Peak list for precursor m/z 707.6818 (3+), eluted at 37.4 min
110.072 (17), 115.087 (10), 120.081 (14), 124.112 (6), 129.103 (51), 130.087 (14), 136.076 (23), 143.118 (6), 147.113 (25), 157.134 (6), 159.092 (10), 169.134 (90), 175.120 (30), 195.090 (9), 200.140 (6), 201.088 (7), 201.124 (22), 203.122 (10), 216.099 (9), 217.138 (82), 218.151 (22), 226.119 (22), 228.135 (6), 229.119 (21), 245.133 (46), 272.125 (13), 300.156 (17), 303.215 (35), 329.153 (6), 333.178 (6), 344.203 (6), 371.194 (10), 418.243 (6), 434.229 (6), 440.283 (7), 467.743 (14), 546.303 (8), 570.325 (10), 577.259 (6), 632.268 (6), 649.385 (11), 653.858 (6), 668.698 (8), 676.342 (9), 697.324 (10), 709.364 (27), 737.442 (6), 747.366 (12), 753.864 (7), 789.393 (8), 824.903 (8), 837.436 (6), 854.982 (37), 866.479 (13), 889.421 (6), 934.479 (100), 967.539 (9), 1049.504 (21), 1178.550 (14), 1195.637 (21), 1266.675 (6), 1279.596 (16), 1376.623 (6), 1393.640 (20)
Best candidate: LMVEAALNTEDPQYQDKR, firm
Theoretical neutral mass: 2120.0208 Da
Error: +1.3 ppm
Share of listed intensity explained: 56%
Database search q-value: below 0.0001
Order not fixed by the main ion series: L1-M2, P12-Q13
Fragment ions: 136.076 = immonium Y, 175.120 = y1, 200.140 = int. LN-CO, 201.088 = int. EA, 201.124 = int. VE-CO, 216.099 = int. NT, 217.138 = a2, 226.119 = int. PQ, 228.135 = int. LN, 229.119 = int. VE, 245.133 = b2, 272.125 = int. EAA, 300.156 = int. VEA, 303.215 = y2, 344.203 = b3, 371.194 = int. VEAA, 418.243 = y3, 467.743 = y7(2+), 546.303 = y4, 632.268 = int. PQYQD, 697.324 = y11(2+), 709.364 = y5, 753.864 = y12(2+), 824.903 = y14(2+), 889.421 = y15(2+), 934.479 = y7, 1049.504 = y8, 1178.550 = y9, 1279.596 = y10, 1376.623 = y11-NH3, 1393.640 = y11
Further peaks fit a co-eluting peptide: DGRPVVIELTDAK, 2+, precursor 706.89. Ions: 147.113 = y1, 218.151 = y2, 333.178 = y3, 434.229 = y4, 866.479 = b8, 1195.637 = b11, 1266.675 = b12

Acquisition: Enzyme: trypsin. Fragment ions were generated by HCD.